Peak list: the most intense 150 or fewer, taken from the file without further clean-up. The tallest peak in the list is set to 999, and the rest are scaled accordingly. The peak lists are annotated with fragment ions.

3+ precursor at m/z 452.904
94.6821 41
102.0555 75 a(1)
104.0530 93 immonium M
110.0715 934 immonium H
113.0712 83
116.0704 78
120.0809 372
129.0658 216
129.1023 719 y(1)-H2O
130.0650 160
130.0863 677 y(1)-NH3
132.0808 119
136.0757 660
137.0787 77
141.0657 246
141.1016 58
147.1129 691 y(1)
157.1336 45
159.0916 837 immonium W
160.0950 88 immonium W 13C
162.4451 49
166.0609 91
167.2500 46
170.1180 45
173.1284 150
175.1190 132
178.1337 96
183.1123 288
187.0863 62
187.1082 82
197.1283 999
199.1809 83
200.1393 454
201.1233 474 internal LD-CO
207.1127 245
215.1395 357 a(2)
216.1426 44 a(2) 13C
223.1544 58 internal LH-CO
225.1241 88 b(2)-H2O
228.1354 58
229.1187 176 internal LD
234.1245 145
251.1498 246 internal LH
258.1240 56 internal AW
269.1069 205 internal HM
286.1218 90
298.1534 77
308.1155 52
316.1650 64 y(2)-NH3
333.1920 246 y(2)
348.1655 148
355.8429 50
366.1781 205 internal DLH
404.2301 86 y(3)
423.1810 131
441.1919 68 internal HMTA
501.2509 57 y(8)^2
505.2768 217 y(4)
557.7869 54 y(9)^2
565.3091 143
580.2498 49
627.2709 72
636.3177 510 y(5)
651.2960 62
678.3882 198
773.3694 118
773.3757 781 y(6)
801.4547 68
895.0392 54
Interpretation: ELLDLHMTAWK
Estimated confidence: almost certain, 99%
Not ruled out: none
Mods: none
Chemical formula: C62H97N15O17S
Theoretical neutral mass: 1355.6908 Da
Intensity explained: 56%
Observed mass: 1355.690 Da
Order not fixed by the main ion series: E1-L2, D4-L5

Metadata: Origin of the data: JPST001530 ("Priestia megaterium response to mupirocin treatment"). organism=Priestia megaterium NBRC 15308 = ATCC 14581. Experimental condition: strain: NBRC 15308 (ATCC 14581). The protease used was trypsin. MS used: Q Exactive.